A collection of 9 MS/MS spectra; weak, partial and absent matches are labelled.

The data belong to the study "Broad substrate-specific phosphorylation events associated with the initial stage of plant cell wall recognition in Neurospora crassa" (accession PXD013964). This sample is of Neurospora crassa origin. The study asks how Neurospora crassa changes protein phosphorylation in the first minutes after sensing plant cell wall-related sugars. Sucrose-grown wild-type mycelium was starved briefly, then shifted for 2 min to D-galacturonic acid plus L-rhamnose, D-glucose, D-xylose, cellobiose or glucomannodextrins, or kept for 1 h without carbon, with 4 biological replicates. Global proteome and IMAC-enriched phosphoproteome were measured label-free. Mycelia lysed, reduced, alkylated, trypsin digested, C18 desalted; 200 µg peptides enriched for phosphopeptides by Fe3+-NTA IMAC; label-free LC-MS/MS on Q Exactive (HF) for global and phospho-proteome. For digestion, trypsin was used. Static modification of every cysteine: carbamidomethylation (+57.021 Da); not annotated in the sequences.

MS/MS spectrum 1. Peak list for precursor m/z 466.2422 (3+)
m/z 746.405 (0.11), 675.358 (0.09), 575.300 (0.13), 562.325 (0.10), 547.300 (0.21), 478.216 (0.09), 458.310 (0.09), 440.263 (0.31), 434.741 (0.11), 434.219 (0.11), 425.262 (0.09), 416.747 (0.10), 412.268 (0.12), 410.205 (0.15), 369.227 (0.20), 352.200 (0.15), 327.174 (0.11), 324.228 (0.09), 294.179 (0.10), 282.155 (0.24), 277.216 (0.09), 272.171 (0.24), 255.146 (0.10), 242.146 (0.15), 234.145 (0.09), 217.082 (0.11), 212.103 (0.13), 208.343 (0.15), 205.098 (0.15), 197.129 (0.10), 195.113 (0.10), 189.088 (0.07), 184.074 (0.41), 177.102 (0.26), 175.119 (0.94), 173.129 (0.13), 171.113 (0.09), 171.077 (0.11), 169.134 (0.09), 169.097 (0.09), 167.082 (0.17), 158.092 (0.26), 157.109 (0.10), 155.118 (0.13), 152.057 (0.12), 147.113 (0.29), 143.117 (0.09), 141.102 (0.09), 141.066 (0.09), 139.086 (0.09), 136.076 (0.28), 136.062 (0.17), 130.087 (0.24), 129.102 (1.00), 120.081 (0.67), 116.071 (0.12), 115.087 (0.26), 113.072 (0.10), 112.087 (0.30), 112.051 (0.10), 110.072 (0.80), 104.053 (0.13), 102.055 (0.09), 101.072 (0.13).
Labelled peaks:
101.07  imm Q
104.05  imm M
112.09  imm R-NH3
157.11  y_1-H2O+
158.09  y_1-NH3+
175.12  y_1+
327.17  b_3-H3PO4+
434.22  y_3+
440.26  b_4-H3PO4+
547.30  y_4+
675.36  y_5+
746.41  y_6+
Rank 1: RTS[Phospho]LIAQLQMR
Match confidence: leaning
Other candidates: RT[Phospho]SLIAQLQMR, doubtful
Localization is not certain.

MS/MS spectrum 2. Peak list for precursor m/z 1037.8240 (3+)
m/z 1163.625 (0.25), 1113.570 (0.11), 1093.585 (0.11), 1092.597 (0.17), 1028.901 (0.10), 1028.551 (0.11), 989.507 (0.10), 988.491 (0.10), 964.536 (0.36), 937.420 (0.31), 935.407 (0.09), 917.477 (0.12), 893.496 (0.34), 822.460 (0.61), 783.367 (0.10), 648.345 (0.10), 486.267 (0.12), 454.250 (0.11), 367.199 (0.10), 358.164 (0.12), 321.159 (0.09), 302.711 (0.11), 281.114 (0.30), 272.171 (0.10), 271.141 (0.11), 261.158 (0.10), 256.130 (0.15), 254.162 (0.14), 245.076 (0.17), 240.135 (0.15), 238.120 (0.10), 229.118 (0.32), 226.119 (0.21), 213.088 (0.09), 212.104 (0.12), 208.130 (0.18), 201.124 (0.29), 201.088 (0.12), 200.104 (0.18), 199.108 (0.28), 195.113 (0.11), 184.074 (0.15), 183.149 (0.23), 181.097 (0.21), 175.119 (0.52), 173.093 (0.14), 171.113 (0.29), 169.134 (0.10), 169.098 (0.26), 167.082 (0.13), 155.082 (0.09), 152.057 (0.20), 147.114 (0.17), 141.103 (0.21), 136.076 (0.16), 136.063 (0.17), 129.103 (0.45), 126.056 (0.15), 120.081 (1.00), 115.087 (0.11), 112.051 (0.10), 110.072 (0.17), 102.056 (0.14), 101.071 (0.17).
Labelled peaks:
101.07  imm Q
110.07  imm H
136.08  imm Y
175.12  y_1+
181.10  b_3++
238.12  int APS-H2O
240.14  int AAP
256.13  int APS
271.14  int AQA
454.25  y_4+
783.37  b_15-H3PO4++
822.46  y_8+
893.50  y_9+
937.42  b_9+
964.54  y_10+
1092.60  y_11+
1163.63  y_12+
Rank 1: KTMM[Oxidation]DGGSLPS[Phospho]PTYTATIAQAAPSAIAAHR
Match confidence: doubtful
Other candidates: KTM[Oxidation]MDGGSLPS[Phospho]PTYTATIAQAAPSAIAAHR, doubtful; KTMM[Oxidation]DGGSLPSPTYTAT[Phospho]IAQAAPSAIAAHR, doubtful; KTMM[Oxidation]DGGSLPSPTYT[Phospho]ATIAQAAPSAIAAHR, doubtful
Localization is not certain.

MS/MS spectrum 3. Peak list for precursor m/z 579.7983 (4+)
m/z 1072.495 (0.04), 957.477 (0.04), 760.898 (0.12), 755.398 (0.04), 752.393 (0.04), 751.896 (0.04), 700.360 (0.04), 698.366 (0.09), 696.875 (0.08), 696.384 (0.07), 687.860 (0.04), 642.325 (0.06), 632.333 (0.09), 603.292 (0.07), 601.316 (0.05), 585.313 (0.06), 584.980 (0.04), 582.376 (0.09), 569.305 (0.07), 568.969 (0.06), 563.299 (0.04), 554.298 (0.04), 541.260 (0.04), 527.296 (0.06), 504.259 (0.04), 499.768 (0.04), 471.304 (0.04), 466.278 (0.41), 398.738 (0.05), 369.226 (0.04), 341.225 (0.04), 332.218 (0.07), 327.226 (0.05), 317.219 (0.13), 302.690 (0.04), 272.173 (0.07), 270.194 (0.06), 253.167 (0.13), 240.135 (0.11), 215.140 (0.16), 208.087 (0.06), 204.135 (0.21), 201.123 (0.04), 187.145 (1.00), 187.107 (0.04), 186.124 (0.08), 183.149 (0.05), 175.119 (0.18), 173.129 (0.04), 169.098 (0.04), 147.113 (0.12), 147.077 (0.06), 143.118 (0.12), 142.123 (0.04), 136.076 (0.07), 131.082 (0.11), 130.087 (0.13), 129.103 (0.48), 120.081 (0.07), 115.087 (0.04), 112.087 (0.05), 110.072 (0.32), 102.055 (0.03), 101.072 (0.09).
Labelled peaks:
112.09  imm R-NH3
175.12  y_1+
253.17  b_2-NH3+
270.19  b_2+
272.17  y_2+
332.22  b_6-H2O++
341.23  b_6++
369.23  y_3+
398.74  b_7++
466.28  y_4+
499.77  b_9++
554.30  y_10-H3PO4++
582.38  b_5+
603.29  y_10++
Rank 1: IRPSKVDSDLDSIRST[Phospho]PPPR
Match confidence: tentative
Other candidates: IRPSKVDSDLDS[Phospho]IRSTPPPR, doubtful; IRPSKVDSDLDSIRS[Phospho]TPPPR, doubtful
Localization is not certain.

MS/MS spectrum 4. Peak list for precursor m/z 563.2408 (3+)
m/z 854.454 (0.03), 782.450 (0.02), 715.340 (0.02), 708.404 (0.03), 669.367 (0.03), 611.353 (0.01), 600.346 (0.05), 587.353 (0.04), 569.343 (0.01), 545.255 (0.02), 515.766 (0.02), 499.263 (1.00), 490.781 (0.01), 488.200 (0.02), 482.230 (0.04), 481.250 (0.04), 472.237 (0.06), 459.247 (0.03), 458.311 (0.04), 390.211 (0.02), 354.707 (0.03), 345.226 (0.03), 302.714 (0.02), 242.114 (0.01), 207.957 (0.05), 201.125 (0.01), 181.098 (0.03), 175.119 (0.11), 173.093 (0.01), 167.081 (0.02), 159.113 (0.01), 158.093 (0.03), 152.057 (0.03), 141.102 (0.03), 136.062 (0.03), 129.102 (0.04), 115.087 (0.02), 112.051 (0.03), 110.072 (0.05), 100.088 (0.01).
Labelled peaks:
110.07  imm H
158.09  y_1-NH3+
175.12  y_1+
345.23  y_3+
458.31  y_4+
569.34  y_5-H2O+
587.35  y_5+
Rank 1: SSHS[Phospho]PSTAS[Phospho]VELVAR
Match confidence: doubtful
Other candidates: SSHS[Phospho]PST[Phospho]ASVELVAR, doubtful; SS[Phospho]HSPSTAS[Phospho]VELVAR, doubtful; SSHS[Phospho]PS[Phospho]TASVELVAR, doubtful
Localization is not certain.

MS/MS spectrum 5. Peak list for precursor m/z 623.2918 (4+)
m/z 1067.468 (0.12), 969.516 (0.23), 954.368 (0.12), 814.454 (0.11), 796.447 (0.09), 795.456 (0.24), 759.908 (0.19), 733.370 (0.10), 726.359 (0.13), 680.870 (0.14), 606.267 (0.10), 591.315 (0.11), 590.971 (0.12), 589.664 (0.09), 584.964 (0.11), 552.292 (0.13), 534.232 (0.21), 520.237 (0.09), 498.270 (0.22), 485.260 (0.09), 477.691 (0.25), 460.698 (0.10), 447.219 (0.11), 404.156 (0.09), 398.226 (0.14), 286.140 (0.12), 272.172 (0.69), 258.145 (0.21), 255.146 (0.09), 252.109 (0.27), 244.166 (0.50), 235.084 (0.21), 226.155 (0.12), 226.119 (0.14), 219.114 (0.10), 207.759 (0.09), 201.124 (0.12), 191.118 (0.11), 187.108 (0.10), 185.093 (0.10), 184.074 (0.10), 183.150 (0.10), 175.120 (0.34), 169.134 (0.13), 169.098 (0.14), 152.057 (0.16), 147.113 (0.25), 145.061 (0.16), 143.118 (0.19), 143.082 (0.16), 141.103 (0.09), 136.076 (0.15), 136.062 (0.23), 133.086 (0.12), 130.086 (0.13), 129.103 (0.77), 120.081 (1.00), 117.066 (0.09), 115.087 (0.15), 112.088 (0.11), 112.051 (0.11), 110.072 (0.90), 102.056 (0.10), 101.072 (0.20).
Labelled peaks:
101.07  imm Q
110.07  imm H
112.09  imm R-NH3
117.07  a_2+
120.08  imm F
129.10  y_1-H2O+
130.09  y_1-NH3+
145.06  b_2+
147.11  y_1+
226.16  y_2-H2O+
244.17  y_2+
258.15  b_3+
398.23  y_7-H3PO4++
447.22  y_7++
485.26  y_9-H3PO4++
795.46  y_7-H3PO4+
969.52  y_9-H3PO4+
Rank 1: SGIFSSHHDDQLVSSPSQRT[Phospho]PK
Match confidence: leaning
Other candidates: SGIFSSHHDDQLVSSPS[Phospho]QRTPK, doubtful
Localization is not certain.

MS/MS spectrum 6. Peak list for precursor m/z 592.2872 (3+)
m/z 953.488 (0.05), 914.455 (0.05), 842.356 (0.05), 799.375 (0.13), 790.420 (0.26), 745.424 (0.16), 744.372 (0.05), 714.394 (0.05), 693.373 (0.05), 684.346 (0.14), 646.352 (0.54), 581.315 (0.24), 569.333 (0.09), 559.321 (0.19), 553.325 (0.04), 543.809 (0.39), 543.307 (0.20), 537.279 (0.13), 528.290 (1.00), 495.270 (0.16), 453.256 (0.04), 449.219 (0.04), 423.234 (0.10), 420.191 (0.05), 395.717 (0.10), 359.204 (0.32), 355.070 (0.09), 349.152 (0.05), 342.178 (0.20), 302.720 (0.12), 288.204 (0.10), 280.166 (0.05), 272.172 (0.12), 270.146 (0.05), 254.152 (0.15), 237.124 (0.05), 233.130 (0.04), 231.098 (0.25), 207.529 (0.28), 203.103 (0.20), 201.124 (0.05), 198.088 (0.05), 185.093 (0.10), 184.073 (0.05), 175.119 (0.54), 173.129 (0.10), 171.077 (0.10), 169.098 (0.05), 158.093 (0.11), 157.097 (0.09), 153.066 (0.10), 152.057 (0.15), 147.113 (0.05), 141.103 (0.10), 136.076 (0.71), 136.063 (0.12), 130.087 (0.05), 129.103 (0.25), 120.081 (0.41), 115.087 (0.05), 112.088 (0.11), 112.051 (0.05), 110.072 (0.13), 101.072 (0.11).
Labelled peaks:
101.07  imm Q
112.09  imm R-NH3
136.08  imm Y
158.09  y_1-NH3+
175.12  y_1+
280.17  y_5++
342.18  y_3-NH3+
359.20  y_3+
453.26  b_4-H3PO4+
559.32  y_5+
581.32  b_5-H3PO4+
646.35  y_6+
744.37  b_6-H3PO4+
745.42  y_7+
842.36  b_6+
Rank 1: NRLS[Phospho]QYSTVSSIPSR
Match confidence: fairly confident
Other candidates: none close

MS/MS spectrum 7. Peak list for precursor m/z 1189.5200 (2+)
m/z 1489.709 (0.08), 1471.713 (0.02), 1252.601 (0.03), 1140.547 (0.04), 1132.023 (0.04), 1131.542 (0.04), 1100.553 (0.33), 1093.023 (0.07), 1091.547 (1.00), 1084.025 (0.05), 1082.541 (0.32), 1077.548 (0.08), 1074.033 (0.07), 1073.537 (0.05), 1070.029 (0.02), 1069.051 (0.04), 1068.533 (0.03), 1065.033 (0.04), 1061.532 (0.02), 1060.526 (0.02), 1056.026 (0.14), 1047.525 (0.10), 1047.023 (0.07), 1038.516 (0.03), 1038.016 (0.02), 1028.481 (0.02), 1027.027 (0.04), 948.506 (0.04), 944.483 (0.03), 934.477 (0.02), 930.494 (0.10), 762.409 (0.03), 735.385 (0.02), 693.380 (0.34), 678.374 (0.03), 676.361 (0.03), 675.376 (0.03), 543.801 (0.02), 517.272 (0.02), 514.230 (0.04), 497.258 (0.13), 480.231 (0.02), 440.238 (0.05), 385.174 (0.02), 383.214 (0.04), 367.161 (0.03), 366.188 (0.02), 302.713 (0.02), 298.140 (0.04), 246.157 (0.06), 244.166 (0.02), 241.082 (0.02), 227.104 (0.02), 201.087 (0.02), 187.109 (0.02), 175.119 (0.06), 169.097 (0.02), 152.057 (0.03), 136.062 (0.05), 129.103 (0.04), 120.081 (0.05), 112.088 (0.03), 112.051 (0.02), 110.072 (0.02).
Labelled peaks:
110.07  imm H
112.09  imm R-NH3
120.08  imm F
246.16  y_2+
298.14  b_3-H2O+
366.19  y_3-NH3+
383.21  y_3+
385.17  b_4-H3PO4+
440.24  y_4+
480.23  y_5-NH3+
497.26  y_5+
543.80  y_11-H3PO4++
676.36  y_7-NH3+
693.38  y_7+
762.41  y_8-H3PO4+
930.49  y_10-H3PO4+
1028.48  y_10+
1140.55  precursor-H3PO4++
1252.60  b_11-H3PO4+
1471.71  y_14+
Rank 1: ESVS[Phospho]FYNTVSRPAS[Phospho]PVGGHRA
Match confidence: tentative
Other candidates: ES[Phospho]VSFYNTVSRPAS[Phospho]PVGGHRA, doubtful; ESVSFYNTVS[Phospho]RPAS[Phospho]PVGGHRA, doubtful; ESVSFYNT[Phospho]VSRPAS[Phospho]PVGGHRA, doubtful
Localization is not certain.

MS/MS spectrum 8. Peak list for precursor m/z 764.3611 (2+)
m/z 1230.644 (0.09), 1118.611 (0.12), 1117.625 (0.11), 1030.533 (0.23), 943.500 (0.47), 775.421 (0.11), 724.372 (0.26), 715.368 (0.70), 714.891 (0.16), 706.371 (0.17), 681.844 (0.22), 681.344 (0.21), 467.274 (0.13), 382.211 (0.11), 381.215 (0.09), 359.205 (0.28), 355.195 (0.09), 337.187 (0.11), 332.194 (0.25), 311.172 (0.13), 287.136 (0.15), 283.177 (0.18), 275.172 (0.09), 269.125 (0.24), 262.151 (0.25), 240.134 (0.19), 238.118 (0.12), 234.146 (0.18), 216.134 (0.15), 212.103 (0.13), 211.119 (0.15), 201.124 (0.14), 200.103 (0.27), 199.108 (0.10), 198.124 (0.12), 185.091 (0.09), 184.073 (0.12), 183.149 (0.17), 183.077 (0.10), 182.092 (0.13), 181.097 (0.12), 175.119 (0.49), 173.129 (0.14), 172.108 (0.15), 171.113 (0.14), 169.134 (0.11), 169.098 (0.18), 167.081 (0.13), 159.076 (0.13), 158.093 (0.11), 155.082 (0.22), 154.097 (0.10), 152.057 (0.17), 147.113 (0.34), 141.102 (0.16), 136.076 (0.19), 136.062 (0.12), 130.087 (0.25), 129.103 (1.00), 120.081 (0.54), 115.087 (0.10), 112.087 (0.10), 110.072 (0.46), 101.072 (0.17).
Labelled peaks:
101.07  a_1+
112.09  imm R-NH3
120.08  imm F
158.09  y_1-NH3+
172.11  a_2+
175.12  y_1+
182.09  b_2-H2O+
183.08  b_2-NH3+
200.10  b_2+
262.15  y_2+
269.13  b_3-H2O+
287.14  b_3+
359.21  y_3+
382.21  b_4-H2O+
943.50  y_9-H3PO4+
1030.53  y_10-H3PO4+
1230.64  y_12-H3PO4+
Rank 1: QASISPASFLS[Phospho]PSR
Match confidence: leaning
Other candidates: QASISPAS[Phospho]FLSPSR, doubtful
Localization is not certain.

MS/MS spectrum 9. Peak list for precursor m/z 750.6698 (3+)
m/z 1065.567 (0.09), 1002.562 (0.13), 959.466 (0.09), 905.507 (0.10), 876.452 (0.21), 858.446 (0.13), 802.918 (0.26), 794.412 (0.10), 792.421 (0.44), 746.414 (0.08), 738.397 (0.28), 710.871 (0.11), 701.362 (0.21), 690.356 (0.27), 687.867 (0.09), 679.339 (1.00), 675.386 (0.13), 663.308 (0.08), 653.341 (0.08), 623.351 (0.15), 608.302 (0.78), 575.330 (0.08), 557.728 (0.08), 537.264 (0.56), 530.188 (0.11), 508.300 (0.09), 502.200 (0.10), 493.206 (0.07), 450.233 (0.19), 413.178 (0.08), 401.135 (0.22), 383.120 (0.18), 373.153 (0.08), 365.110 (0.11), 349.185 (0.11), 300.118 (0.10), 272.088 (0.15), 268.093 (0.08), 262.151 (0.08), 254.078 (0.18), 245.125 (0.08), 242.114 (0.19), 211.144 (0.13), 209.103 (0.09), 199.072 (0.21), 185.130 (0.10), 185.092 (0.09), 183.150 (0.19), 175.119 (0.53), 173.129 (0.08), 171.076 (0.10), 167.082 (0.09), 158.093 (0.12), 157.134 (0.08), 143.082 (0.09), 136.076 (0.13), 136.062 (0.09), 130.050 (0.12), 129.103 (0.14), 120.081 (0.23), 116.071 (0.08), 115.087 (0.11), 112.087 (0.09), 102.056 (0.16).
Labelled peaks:
102.06  a_1+
112.09  imm R-NH3
115.09  int AA-CO
120.08  imm F
130.05  b_1+
143.08  int AA
157.13  int LA-CO
158.09  y_1-NH3+
167.08  int SP-H2O
175.12  y_1+
183.15  int PL-CO
185.09  int SP
185.13  int LA
199.07  b_2-H3PO4+
211.14  int PL
245.13  y_2-NH3+
262.15  y_2+
349.19  y_3+
401.14  b_4-H3PO4+
450.23  y_4+
537.26  y_5+
608.30  y_6+
623.35  y_12++
679.34  y_7+
687.87  y_13++
738.40  y_14++
792.42  y_8+
794.41  y_15-NH3++
802.92  y_15++
876.45  y_16++
905.51  y_9+
1002.56  y_10+
Rank 1: [Acetyl]-SS[Phospho]SDFETERSPLLAASTSSR
Match confidence: tentative
Other candidates: [Acetyl]-SSS[Phospho]DFETERSPLLAASTSSR, doubtful; [Acetyl]-S[Phospho]SSDFETERSPLLAASTSSR, doubtful
Localization is not certain.